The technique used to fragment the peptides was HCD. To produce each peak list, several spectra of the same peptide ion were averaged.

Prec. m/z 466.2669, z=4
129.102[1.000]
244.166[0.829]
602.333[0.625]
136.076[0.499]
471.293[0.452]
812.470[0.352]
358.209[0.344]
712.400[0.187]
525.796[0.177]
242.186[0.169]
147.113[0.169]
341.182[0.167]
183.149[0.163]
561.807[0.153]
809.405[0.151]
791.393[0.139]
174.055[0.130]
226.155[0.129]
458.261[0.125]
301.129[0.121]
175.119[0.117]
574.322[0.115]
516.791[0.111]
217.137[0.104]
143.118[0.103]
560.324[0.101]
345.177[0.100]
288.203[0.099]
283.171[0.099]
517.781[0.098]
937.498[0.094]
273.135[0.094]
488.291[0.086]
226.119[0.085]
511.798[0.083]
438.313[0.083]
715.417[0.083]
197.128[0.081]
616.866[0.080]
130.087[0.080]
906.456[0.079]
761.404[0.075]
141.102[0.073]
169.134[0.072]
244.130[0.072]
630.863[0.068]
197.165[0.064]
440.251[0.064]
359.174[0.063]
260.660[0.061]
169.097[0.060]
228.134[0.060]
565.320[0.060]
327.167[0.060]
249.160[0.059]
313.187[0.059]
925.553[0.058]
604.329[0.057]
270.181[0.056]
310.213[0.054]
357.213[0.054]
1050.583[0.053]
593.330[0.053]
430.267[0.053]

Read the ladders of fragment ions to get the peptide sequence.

The precursor is at m/z 466.2669, its charge is 4+, and its neutral mass is 1861.038 Da.

y fragments, read from the C-terminus, starting with one water and one proton (19.018):
y1 147.113: +128.095 = K
y2 244.166: +97.053 = P
y3 358.209: +114.043 = N
y4 471.293: +113.084 = L/I
y5 602.333: +131.040 = M
y6 715.417: +113.084 = L/I
y7 812.470: +97.053 = P
y8 925.553: +113.083 = L/I
From the final y ion to the full peptide (MH+): 936.49 = unidentified residues

Series: b; read from: N-terminus; start: a proton (1.007):
b2 242.186: +241.179 = tentatively K + L/I, order unknown
b4 430.267: +188.081 = tentatively G + M, or S + T, order unknown
b5 593.330: +163.063 = Y
b7 809.405: +216.075 = tentatively C + L/I, or D + T, or E + S, order unknown
b8 937.498: +128.093 = K
b9 1050.583: +113.085 = L/I

Result: [241.179 Da][188.081 Da]Y[216.075 Da]KLPLMLNPK, incomplete where a mass is shown. Leu and Ile weigh the same, so both are written L.

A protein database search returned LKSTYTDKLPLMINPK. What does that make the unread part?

- LK: calculated 241.179, observed 241.179
- ST: calculated 188.080, observed 188.081
- TD: calculated 216.075, observed 216.075
The peptide's calculated mass is 1861.038 Da.

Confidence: 99%
Interpreted peaks: 147.113 = y(1) | 244.166 = y(2) | 358.209 = y(3) | 471.293 = y(4) | 602.333 = y(5) | 715.417 = y(6) | 812.470 = y(7) | 925.553 = y(8) | 242.186 = b(2) | 430.267 = b(4) | 593.330 = b(5) | 809.405 = b(7) | 937.498 = b(8) | 1050.583 = b(9) | 525.796 = b(9)^2+ | 574.322 = b(10)^2+ | 630.863 = b(11)^2+ | 129.102 = y(1)-H2O | 130.087 = y(1)-NH3 | 226.155 = y(2)-H2O | 341.182 = y(3)-NH3 | 791.393 = b(7)-H2O | 516.791 = b(9)-H2O^2+ | 565.320 = b(10)-H2O^2+ | 228.134 = int IN | 244.130 = int DK | 327.167 = int TDK-H2O | 345.177 = int TDK | 357.213 = int DKL | 359.174 = int MIN | 458.261 = int TDKL | 136.076 = immonium Y